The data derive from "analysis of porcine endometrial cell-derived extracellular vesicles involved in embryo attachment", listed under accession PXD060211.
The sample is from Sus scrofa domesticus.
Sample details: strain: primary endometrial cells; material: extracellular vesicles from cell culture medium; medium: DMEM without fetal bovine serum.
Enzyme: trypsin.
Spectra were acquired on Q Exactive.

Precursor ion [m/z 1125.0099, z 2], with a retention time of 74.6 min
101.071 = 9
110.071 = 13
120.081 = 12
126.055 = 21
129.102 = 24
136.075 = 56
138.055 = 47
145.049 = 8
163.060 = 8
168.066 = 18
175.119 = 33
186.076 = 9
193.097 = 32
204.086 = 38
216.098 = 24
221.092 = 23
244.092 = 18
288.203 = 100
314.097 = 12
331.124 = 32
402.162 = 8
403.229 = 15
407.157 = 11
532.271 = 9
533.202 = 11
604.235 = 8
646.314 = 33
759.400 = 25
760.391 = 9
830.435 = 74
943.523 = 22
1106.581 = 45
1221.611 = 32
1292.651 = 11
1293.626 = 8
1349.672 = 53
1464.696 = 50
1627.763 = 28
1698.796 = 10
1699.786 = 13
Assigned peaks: 101.071 immonium Q | 136.075 immonium Y | 175.119 y1 | 193.097 a2 | 216.098 internal SQ | 221.092 b2 | 244.092 internal QD | 288.203 y2 | 331.124 internal SQD | 402.162 internal SQDA | 403.229 y3 | 407.157 internal AYDG | 532.271 y4 | 533.202 b5-H2O | 604.235 b6-H2O | 646.314 y5 | 759.400 y6 | 830.435 y7 | 943.523 y8 | 1106.581 y9 | 1221.611 y10 | 1292.651 y11 | 1349.672 y12 | 1464.696 y13 | 1627.763 y14 | 1698.796 y15 | 1699.786 y15 M+1
Candidate: GYSQDAYDGADYIALNEDLR - 45%; alternatively GYSQDAYDGADYLALNEDLR - 45%
The sequence fits with Ile and with Leu.